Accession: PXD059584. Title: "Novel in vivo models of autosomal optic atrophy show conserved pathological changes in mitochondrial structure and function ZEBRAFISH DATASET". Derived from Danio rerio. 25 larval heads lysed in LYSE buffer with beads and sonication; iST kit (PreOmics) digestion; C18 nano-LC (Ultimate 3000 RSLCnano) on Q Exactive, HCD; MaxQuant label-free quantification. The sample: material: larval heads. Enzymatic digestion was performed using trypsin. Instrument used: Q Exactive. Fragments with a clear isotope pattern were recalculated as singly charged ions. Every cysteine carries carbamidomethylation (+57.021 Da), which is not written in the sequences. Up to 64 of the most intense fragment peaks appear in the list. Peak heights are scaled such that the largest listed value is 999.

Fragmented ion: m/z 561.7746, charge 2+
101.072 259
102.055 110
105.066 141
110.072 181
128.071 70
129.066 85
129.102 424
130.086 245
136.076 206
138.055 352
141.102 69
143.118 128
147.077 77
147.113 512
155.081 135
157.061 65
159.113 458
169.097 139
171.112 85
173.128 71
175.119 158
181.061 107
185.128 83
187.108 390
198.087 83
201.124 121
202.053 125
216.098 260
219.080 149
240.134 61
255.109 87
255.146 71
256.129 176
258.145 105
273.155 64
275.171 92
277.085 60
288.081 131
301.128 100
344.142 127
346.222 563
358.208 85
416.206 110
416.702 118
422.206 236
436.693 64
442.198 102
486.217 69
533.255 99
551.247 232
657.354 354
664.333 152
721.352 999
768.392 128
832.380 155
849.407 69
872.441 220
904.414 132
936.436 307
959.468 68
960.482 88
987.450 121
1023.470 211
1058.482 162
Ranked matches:
* VSSQGLEM(ox)QK (confidence 0.99)
Molecular formula: C45H79N13O18S
Matched intensity: 61%
Source protein: AHNAK nucleoprotein (ahnak, F1QZ50)
Organism: Danio rerio
Fragment ions:
101.072 259 immonium Q
102.055 110 immonium E
105.066 141 unknown
110.072 181 unknown
128.071 70 unknown
129.066 85 unknown
129.102 424 y1-H2O
130.086 245 y1-NH3
136.076 206 unknown
138.055 352 unknown
141.102 69 unknown
143.118 128 GL-CO internal
147.077 77 unknown
147.113 512 y1
155.081 135 unknown
157.061 65 unknown
159.113 458 a2
169.097 139 b2-H2O
171.112 85 GL internal
173.128 71 unknown
175.119 158 unknown
181.061 107 unknown
185.128 83 unknown
187.108 390 b2
198.087 83 SQ-H2O internal
201.124 121 unknown
202.053 125 unknown
216.098 260 SQ internal
219.080 149 unknown
240.134 61 unknown
255.109 87 unknown
255.146 71 unknown
256.129 176 b3-H2O
258.145 105 y2-NH3
273.155 64 unknown
275.171 92 y2
277.085 60 EM(ox) internal
288.081 131 unknown
301.128 100 unknown
344.142 127 unknown
346.222 563 unknown
358.208 85 y3-CH4SO
416.206 110 y7-H2O^2+
416.702 118 y7-NH3^2+
422.206 236 y3
436.693 64 unknown
442.198 102 b5-NH3
486.217 69 unknown
533.255 99 unknown
551.247 232 y4
657.354 354 y6-CH4SO
664.333 152 y5
721.352 999 y6
768.392 128 unknown
832.380 155 y7-NH3
849.407 69 y7
872.441 220 y8-CH4SO
904.414 132 unknown
936.436 307 y8
959.468 68 unknown
960.482 88 unknown
987.450 121 unknown
1023.470 211 y9
1058.482 162 unknown